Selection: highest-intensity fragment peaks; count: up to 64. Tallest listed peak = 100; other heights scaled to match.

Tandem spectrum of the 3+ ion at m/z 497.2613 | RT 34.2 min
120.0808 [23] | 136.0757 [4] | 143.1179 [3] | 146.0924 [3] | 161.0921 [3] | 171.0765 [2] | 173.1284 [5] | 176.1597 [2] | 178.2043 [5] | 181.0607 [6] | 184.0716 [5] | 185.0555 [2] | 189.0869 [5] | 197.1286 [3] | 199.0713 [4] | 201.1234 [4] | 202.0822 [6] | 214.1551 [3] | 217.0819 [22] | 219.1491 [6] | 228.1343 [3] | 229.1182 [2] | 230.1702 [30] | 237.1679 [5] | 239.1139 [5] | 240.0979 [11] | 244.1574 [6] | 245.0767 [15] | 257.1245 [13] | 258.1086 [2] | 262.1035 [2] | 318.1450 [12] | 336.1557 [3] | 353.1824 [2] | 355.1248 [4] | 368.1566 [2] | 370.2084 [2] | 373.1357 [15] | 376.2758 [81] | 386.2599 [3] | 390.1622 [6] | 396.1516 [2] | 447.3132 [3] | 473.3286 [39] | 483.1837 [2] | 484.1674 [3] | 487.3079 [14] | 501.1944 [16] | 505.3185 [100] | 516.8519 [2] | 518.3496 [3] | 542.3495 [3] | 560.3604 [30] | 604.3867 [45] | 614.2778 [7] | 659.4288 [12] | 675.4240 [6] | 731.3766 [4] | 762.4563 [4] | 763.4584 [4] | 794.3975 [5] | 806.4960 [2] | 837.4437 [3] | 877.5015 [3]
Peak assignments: 184.0716 -> int. NS-18, 201.1234 -> int. VE-28, 202.0822 -> int. NS, 217.0819 -> a2, 228.1343 -> int. IN, 229.1182 -> int. VE, 230.1702 -> intact tag, 240.0979 -> int. EQ-18, 244.1574 -> y2-18^2, 245.0767 -> b2, 257.1245 -> int. QQ, 258.1086 -> int. EQ, 355.1248 -> b3-18, 370.2084 -> int. QQI, 373.1357 -> b3, 376.2758 -> y1, 483.1837 -> b4-18, 484.1674 -> b4-17, 487.3079 -> y2-18, 501.1944 -> b4, 505.3185 -> y2, 604.3867 -> y3, 614.2778 -> b5, 675.4240 -> y4, 762.4563 -> y5
Peptide candidates:
- DEQQINSAVEK[+229.1629] (0.99)
Chemical formula: C59[13C]4H105N16[15N]O24

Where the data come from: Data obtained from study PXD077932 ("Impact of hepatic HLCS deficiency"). Sample: Mus musculus. Proteins were digested with trypsin. Acquired on Orbitrap Fusion Lumos with HCD.